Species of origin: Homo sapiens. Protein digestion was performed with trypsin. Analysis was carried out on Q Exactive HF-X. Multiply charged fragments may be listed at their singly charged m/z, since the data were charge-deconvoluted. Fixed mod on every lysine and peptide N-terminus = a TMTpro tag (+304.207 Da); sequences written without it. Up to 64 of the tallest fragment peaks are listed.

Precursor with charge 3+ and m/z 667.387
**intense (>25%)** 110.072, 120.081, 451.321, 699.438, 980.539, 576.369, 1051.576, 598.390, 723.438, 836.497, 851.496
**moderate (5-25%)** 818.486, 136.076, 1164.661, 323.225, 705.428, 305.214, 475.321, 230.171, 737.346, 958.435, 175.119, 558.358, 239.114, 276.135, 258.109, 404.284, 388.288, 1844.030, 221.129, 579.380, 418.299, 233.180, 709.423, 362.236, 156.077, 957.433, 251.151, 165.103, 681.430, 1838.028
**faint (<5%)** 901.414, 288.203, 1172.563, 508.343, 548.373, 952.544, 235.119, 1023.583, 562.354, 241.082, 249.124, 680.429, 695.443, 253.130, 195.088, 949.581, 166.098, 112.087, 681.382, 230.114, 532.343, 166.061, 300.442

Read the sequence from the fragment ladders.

The precursor appears at m/z 667.387 with charge 3+; its neutral mass is 1999.139 Da.

y-ion ladder, read starting at the C-terminus, from H2O plus a proton (19.018):
y1 451.321: +432.303 = K(+304.21)
y2 598.390: +147.069 = F
y3 699.438: +101.048 = T
y4 836.497: +137.059 = H
y5 949.581: +113.084 = L/I
Gap from the last y ion to MH+: 1050.57 = a gap of unknown composition

b series, read from the N-terminus, beginning at a proton (1.007):
b1 362.236: +361.229 = G with the terminal +304.21
b2 475.321: +113.085 = L/I
b3 576.369: +101.048 = T
b4 723.438: +147.069 = F
b5 851.496: +128.058 = Q
b6 980.539: +129.043 = E
b7 1051.576: +71.037 = A
b8 1164.661: +113.085 = L/I

Matched peptide: GLTFQEAIHTFK. Calculated mass: 1999.139 Da. The mass differences alone cannot distinguish L from I.

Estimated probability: 0.99
Annotation:
y1	451.321
y2	598.390
y3	699.438
y4	836.497
y5	949.581
b1	362.236
b2	475.321
b3	576.369
b4	723.438
b5	851.496
b6	980.539
b7	1051.576
b8	1164.661
y3-H2O	681.430
y4-H2O	818.486
b3-H2O	558.358
b4-H2O	705.428
a3	548.373
a4	695.443
a6	952.544
a7	1023.583
int. TF-CO	221.129
int. QE-CO	230.114
int. HT	239.114
int. TF	249.124
int. IH	251.151
int. QE	258.109
int. FQ	276.135
imm(H)	110.072
imm(F)	120.081
intact tag	305.214